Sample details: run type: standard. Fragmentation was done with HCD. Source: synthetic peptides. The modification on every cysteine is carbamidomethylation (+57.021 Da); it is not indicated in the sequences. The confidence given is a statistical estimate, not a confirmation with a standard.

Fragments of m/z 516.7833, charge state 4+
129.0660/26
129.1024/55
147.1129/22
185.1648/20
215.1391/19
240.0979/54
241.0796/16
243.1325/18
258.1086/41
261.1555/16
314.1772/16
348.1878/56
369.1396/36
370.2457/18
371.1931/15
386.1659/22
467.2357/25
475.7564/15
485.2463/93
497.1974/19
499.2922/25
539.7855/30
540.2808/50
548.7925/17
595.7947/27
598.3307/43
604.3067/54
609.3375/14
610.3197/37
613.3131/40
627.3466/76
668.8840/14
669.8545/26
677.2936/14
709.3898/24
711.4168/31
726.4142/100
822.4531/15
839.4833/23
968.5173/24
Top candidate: KLQEQVIEQEQLIHSNK (0.99)
Modified residues: none | Chemical formula: C89H150N26O30 | Bonds covered: 11 of 16 | Observed mass: 2063.104 Da
Fragment matches:
129.1024 y1-H2O
147.1129 y1
215.1391 int. IE-CO
240.0979 int. QE-H2O
243.1325 int. IE
258.1086 int. QE
261.1555 y2
314.1772 b5²⁺
348.1878 y3
370.2457 b3
371.1931 int. LQE
386.1659 int. QEQ
467.2357 y4-H2O
475.7564 y8-H2O²⁺
485.2463 y4
499.2922 b4
539.7855 y9-H2O²⁺
598.3307 y5
604.3067 y10-H2O²⁺
609.3375 b5-H2O
610.3197 b5-NH3
627.3466 b5
669.8545 y11²⁺
709.3898 b6-NH3
711.4168 y6
726.4142 b6
822.4531 y7-NH3
968.5173 y8